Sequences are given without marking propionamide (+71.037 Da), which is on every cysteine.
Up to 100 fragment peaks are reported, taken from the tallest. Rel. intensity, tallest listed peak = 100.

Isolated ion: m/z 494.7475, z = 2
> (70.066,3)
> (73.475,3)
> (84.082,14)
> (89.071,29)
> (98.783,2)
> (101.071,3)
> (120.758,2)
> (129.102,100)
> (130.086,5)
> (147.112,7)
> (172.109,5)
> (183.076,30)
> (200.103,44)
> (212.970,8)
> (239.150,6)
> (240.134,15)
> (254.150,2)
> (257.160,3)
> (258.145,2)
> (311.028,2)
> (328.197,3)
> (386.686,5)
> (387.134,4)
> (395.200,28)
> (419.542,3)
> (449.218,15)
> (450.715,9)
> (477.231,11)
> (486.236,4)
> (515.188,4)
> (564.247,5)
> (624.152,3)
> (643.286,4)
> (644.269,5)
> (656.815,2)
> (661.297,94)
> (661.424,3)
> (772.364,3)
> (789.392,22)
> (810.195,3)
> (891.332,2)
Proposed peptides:
1) AQKPDCQK (99%)
Modified residues: only the fixed ones
Elemental formula: C40H69N13O14S
Explained intensity: 81%
Bond coverage: 5 of 7
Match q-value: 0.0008
Protein: Isoaspartyl peptidase/L-asparaginase (ASRGL1, Q32LE5)
Protein positions: 157-164
Species: Bos taurus
Specificity: one end was not made by the enzyme
Stretches of unproven order: A1-Q2, C6-Q7
Fragment matches:
147.112 → y1
449.218 → y3
564.247 → y4
661.297 → y5
789.392 → y6
395.200 → y6++
200.103 → b2
328.197 → b3
129.102 → y1-H2O
130.086 → y1-NH3
257.160 → y2-H2O
258.145 → y2-NH3
643.286 → y5-H2O
644.269 → y5-NH3
772.364 → y6-NH3
386.686 → y6-NH3++
450.715 → y7-NH3++
183.076 → b2-NH3
172.109 → a2
486.236 → parent-NH3++
387.134 → internal PDC
515.188 → internal PDCQ
70.066 → immonium P
84.082 → immonium K-NH3
101.071 → immonium Q

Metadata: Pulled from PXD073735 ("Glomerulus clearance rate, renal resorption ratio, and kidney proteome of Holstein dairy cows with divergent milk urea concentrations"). The sample material stems from Bos taurus. Recorded for this sample: strain: German Holstein; material: kidney cortex and medulla; medium: total mixed ration, 15% crude protein. Peptides were generated by digestion with trypsin. MS/MS acquired on Q Exactive HF.